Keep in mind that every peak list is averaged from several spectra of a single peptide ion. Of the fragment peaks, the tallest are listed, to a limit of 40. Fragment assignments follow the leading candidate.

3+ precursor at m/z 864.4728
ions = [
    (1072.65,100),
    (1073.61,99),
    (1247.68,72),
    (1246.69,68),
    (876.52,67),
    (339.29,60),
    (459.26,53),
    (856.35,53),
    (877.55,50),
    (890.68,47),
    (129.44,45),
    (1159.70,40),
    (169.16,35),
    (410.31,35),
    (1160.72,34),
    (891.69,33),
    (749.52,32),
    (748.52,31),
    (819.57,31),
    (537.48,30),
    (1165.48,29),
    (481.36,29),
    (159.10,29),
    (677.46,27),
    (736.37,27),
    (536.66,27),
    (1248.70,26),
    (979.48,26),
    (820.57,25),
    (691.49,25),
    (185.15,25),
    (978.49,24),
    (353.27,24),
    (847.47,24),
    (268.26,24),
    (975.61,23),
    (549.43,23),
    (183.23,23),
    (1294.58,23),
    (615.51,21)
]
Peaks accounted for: {"549.43": "y5", "677.46": "y6", "339.29": "y6^2", "876.52": "y9", "975.61": "y10", "1072.65": "y11", "1246.69": "y13", "410.31": "b4", "481.36": "b5", "890.68": "b10", "183.23": "b2-17", "748.52": "b8 or y7", "819.57": "b9 or y8", "1159.70": "y12 or b13", "891.69": "b10 isotope"}
Candidate sequences:
1) AKPIAAPVAAPTASVSSPVGAAQSDSLK | strong, 90%
Formula: C113H191N31O38 | Explained intensity: 42% | Bond coverage: 9 of 27 | Order not fixed by the main ion series: A1-I4, A6-A10, P11-V15, G20-A22, S24-K28

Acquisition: The sample was obtained from Zea mays. Fragmentation used: HCD. MS2 resolution: low (0.5 m/z tolerance).